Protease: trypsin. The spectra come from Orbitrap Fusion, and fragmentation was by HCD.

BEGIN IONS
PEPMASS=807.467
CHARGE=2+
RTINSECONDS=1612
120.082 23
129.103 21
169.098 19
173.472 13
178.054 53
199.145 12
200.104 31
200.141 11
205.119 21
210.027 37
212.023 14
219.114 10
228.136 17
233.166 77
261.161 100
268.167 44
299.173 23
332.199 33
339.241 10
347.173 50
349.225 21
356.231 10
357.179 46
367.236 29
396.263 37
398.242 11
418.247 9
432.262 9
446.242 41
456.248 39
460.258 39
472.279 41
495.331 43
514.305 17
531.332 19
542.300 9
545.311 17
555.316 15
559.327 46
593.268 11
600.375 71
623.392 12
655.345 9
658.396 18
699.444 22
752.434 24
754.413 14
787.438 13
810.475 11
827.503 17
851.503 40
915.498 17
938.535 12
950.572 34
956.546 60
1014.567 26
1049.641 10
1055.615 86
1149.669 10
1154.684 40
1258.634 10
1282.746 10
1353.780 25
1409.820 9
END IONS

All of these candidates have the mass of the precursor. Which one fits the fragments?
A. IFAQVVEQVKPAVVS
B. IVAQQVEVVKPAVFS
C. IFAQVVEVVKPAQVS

Selected: A, IFAQVVEQVKPAVVS.

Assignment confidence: 99%
Fragment ions: {"Imm-F": 120.08, "PA internal": 169.10, "VV internal": 199.15, "AQ internal": 200.10, "QV-CO internal": 200.14, "y2": 205.12, "FA internal": 219.11, "QV internal": 228.14, "a2": 233.17, "b2": 261.16, "PAV internal": 268.17, "AQV internal": 299.17, "b3": 332.20, "FAQ internal": 347.17, "QVK internal": 356.23, "VEQ internal": 357.18, "PAVV internal": 367.24, "VKPA internal": 396.26, "AQVV internal": 398.24, "a4": 432.26, "FAQV internal": 446.24, "QVVE internal": 456.25, "b4": 460.26, "y5": 472.28, "a5": 531.33, "b5-NH3": 542.30, "b5": 559.33, "y6": 600.38, "b6": 658.40, "y7": 699.44, "b7": 787.44, "y8-NH3": 810.48, "y8": 827.50, "b8": 915.50, "y9-H2O": 938.54, "y9": 956.55, "b9": 1014.57, "y10": 1055.62, "y11": 1154.68, "y12": 1282.75, "y13": 1353.78, "b13": 1409.82}